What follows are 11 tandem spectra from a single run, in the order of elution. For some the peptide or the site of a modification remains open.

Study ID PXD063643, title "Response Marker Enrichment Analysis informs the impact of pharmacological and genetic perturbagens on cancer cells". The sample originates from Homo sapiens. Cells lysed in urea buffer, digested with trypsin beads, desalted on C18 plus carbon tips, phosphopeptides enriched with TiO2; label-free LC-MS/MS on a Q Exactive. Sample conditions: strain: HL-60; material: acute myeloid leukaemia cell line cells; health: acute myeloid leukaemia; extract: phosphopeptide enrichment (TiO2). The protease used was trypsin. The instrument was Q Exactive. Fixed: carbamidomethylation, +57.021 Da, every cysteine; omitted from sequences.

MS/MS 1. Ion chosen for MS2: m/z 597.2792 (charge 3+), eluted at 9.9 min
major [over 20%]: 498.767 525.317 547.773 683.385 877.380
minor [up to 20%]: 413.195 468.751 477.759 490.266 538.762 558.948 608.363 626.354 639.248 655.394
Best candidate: SRPLATGPSS[Phospho]QSHQEK (prob. 0.50); alternatively SRPLATGPSSQS[Phospho]HQEK (prob. 0.25); alternatively SRPLATGPS[Phospho]SQSHQEK (prob. 0.15)
The site of the modification is ambiguous.
Organism: Homo sapiens
Marked peaks under the best match:
b7: 683.39
b5: 525.32
y7-H3PO4²⁺: 413.20
b10-H3PO4²⁺: 468.75
b6: 626.35
b6-H2O: 608.36

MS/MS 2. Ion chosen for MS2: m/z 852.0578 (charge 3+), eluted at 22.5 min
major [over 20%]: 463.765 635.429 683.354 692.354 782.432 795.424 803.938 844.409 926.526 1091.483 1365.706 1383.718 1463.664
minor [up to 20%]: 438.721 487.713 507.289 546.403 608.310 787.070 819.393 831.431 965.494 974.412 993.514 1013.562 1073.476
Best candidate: RSSQPS[Phospho]PTAVPAS[Phospho]DSPPTKQEVK (prob. 0.20); alternatively RSSQPS[Phospho]PTAVPASDS[Phospho]PPTKQEVK (prob. 0.10); alternatively something unlisted (prob. 0.70)
The site of the modification is ambiguous.
Marked peaks under the best match:
y8: 926.53
y13-H3PO4: 1365.71
y13-H3PO4²⁺: 683.35
b10: 1091.48
y13: 1463.66
y8²⁺: 463.77
b10-H3PO4: 993.51
b10-H2O: 1073.48
y9: 1013.56
parent-H3PO4³⁺: 819.39
b9-H2O²⁺: 487.71
y9²⁺: 507.29
b9-H2O: 974.41

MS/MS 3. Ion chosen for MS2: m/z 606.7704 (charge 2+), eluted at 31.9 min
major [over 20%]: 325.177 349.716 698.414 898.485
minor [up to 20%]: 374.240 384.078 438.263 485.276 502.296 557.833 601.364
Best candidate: SES[Phospho]MPVQLNK (prob. 0.85); alternatively S[Phospho]ESMPVQLNK (prob. 0.15)
The site of the modification is ambiguous.
Modified residues: phosphorylation on S3
Organism: Homo sapiens
Marked peaks under the best match:
y6: 698.41
y8-H3PO4: 898.49
y6²⁺: 349.72
y4-NH3: 485.28
y4: 502.30
y3: 374.24
y5: 601.36
b3: 384.08

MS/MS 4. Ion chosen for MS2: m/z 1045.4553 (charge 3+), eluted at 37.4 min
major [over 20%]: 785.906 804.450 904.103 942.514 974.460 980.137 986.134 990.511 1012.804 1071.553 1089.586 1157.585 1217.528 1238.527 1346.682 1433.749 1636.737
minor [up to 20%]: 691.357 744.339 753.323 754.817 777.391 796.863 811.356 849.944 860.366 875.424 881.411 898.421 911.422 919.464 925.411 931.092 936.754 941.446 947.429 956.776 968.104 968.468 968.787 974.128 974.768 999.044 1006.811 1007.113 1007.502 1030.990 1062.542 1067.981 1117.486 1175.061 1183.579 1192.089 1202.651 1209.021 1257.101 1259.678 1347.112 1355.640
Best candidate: VES[Phospho]EES[Phospho]GDEEGKKHSSGIVADLSEQSLK (prob. 0.99)
Modified residues: phosphorylation on S3 and phosphorylation on S6
Organism: Homo sapiens
Marked peaks:
y14: 1433.75
parent-H3PO4³⁺: 1012.80
y9: 990.51
y10: 1089.59
y22²⁺: 1157.59
y20²⁺: 1071.55
y18²⁺: 942.51
y15²⁺: 785.91
y7: 804.45
y20-H2O²⁺: 1062.54
y23-H3PO4²⁺: 1192.09
y12: 1259.68
y8: 919.46
y6: 691.36
y11: 1202.65
y16²⁺: 849.94
y15-NH3²⁺: 777.39

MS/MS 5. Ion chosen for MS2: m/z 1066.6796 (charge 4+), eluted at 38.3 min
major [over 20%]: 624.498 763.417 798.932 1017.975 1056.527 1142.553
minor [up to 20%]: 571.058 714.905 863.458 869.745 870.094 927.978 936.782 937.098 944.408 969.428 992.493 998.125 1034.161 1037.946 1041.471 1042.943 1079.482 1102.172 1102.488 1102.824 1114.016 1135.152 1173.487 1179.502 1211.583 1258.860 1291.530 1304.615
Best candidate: YLEEDNS[Phospho]DES[Phospho]DAEGEHGDGAEEEAPPAGPRPGPEPAGLGR (prob. 0.50); alternatively Y[Phospho]LEEDNS[Phospho]DESDAEGEHGDGAEEEAPPAGPRPGPEPAGLGR (prob. 0.05); alternatively Y[Phospho]LEEDNSDES[Phospho]DAEGEHGDGAEEEAPPAGPRPGPEPAGLGR (prob. 0.05); alternatively something unlisted (prob. 0.40)
The site of the modification is ambiguous.
Marked peaks under the best match:
y16²⁺: 763.42
y24²⁺: 1142.55
y22²⁺: 1056.53
y17²⁺: 798.93
y18²⁺: 863.46
y19²⁺: 927.98
y20²⁺: 992.49
y27³⁺: 869.75

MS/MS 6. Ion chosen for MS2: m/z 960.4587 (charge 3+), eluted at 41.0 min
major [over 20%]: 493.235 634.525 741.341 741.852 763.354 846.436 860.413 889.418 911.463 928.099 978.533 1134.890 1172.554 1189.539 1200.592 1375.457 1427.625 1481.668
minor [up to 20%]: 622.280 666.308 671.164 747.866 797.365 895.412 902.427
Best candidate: RATLGPT[Phospho]PTTPPQPPDPSQPPPGPMQH (prob. 0.30); alternatively RATLGPTPTT[Phospho]PPQPPDPSQPPPGPMQH (prob. 0.20); alternatively RAT[Phospho]LGPTPTTPPQPPDPSQPPPGPMQH (prob. 0.05); alternatively something unlisted (prob. 0.45)
The site of the modification is ambiguous.
Marked peaks under the best match:
b10-H3PO4: 978.53
y8: 860.41
y14²⁺: 741.34
y14: 1481.67
y11: 1172.55
y7: 763.35
y6: 666.31
y17²⁺: 902.43
PPDPSQ internal: 622.28

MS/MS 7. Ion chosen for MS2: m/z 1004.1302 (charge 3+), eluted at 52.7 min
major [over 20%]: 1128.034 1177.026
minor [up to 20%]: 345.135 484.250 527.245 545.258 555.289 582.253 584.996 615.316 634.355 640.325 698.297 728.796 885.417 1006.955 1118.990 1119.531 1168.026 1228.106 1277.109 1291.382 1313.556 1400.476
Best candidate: SQELSLPQDLEDTQLSDKGCLAGGGS[Phospho]PK (prob. 0.90)
Modified residues: phosphorylation on S26
Organism: Homo sapiens
Marked peaks:
y22-H3PO4²⁺: 1128.03
y22²⁺: 1177.03
y22-H2O²⁺: 1168.03
y24-H3PO4²⁺: 1228.11
b5-H2O: 527.25
y13: 1313.56
y19²⁺: 1006.96
b5: 545.26
y10-H3PO4: 885.42
y6-H3PO4: 484.25
PQDLED internal: 698.30
y7-H3PO4: 555.29
b6-H2O: 640.33

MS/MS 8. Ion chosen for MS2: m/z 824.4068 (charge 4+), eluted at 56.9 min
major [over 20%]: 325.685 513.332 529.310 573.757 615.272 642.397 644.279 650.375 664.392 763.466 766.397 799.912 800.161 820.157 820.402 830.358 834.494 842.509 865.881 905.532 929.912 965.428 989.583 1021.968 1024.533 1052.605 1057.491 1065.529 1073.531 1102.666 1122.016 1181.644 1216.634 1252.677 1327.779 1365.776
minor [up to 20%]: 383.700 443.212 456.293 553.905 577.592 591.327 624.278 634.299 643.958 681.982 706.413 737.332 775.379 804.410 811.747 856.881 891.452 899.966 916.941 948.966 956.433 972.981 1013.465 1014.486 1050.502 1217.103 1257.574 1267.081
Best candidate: RPAERSS[Phospho]PGQTPEEGAQALAEFAALHGPALR (prob. 0.75); alternatively RPAERS[Phospho]SPGQTPEEGAQALAEFAALHGPALR (prob. 0.20)
The site of the modification is ambiguous.
Organism: Homo sapiens
Marked peaks under the best match:
b18²⁺: 965.43
y6: 650.38
b21²⁺: 1122.02
parent-H3PO4⁴⁺: 799.91
y11: 1181.64
y12: 1252.68
y9: 905.53
y8: 834.49
b19²⁺: 1021.97
parent-H3PO4⁴⁺ M+1: 800.16
y10: 1052.61
b17²⁺: 929.91
b16²⁺: 865.88
y20²⁺: 1024.53
y7: 763.47
b15²⁺: 830.36
parent-NH3⁴⁺: 820.16
b7-H3PO4: 766.40
b11-H2O²⁺: 615.27
b20²⁺: 1057.49
y6²⁺: 325.69
y13: 1365.78
parent-NH3⁴⁺ M+1: 820.40
b10²⁺: 573.76
b13²⁺: 737.33
b7-H3PO4²⁺: 383.70
b18-H2O²⁺: 956.43
b24-H2O²⁺: 1257.57
b18³⁺: 643.96
b11²⁺: 624.28
y29³⁺: 1014.49
b16³⁺: 577.59
y4: 456.29
b19-NH3²⁺: 1013.47
b16-H2O²⁺: 856.88
y11²⁺: 591.33
b15³⁺: 553.91
b19-H3PO4²⁺: 972.98

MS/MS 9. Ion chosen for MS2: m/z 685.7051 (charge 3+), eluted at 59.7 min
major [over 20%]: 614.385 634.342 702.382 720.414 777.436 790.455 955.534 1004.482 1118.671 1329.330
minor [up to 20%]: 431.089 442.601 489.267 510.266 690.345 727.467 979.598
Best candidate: RQQPPLGPSSS[Phospho]LLSLPGLK (prob. 0.20); alternatively RQQPPLGPSS[Phospho]SLLSLPGLK (prob. 0.20); alternatively RQQPPLGPS[Phospho]SSLLSLPGLK (prob. 0.15); alternatively something unlisted (prob. 0.45)
The site of the modification is ambiguous.
Marked peaks under the best match:
b7: 777.44
b6: 720.41
y6: 614.39
y7: 727.47

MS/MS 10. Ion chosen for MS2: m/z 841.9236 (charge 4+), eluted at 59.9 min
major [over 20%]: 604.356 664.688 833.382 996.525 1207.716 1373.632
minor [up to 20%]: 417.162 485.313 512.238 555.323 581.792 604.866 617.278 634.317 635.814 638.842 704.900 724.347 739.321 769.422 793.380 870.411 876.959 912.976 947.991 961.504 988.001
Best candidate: WQRPSS[Phospho]PPPFLPAASEEAEPAEGLRVPGLAK (prob. 0.50); alternatively WQRPS[Phospho]SPPPFLPAASEEAEPAEGLRVPGLAK (prob. 0.10); alternatively something unlisted (prob. 0.40)
The site of the modification is ambiguous.
Marked peaks under the best match:
y20²⁺: 996.53
y12: 1207.72
b11: 1373.63
y12²⁺: 604.36
y20³⁺: 664.69
y17²⁺: 876.96
b10-H3PO4²⁺: 581.79
y19²⁺: 947.99
b6-H3PO4: 724.35
y20-NH3²⁺: 988.00
ASEE internal: 417.16
y5: 485.31

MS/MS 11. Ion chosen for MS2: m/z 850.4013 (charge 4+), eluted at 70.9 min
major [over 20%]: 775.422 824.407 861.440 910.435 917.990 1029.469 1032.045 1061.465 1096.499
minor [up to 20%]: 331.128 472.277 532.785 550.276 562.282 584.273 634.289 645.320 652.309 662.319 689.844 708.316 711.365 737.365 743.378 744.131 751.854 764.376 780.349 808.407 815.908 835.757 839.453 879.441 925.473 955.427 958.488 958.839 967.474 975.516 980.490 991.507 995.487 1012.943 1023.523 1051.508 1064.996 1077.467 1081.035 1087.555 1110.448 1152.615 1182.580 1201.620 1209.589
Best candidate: SSSS[Phospho]PELQTLQDILGDPGDKADVGRLS[Phospho]PEVK (prob. 0.50); alternatively SS[Phospho]SSPELQTLQDILGDPGDKADVGRLS[Phospho]PEVK (prob. 0.10); alternatively SSS[Phospho]SPELQTLQDILGDPGDKADVGRLS[Phospho]PEVK (prob. 0.10); alternatively S[Phospho]SSSPELQTLQDILGDPGDKADVGRLS[Phospho]PEVK (prob. 0.10); alternatively something unlisted (prob. 0.20)
The site of the modification is ambiguous.
Organism: Homo sapiens
Marked peaks under the best match:
y15-H3PO4²⁺: 775.42
y15²⁺: 824.41
y18-H3PO4²⁺: 917.99
y17-H3PO4²⁺: 861.44
y20-H3PO4²⁺: 1032.05
y17²⁺: 910.44
y4: 472.28
b4-H3PO4: 331.13
y20²⁺: 1081.04
y19²⁺: 1023.52
y26³⁺: 958.49
y22²⁺: 1201.62
PGDKAD internal: 584.27
y15-NH3²⁺: 815.91
y9²⁺: 532.79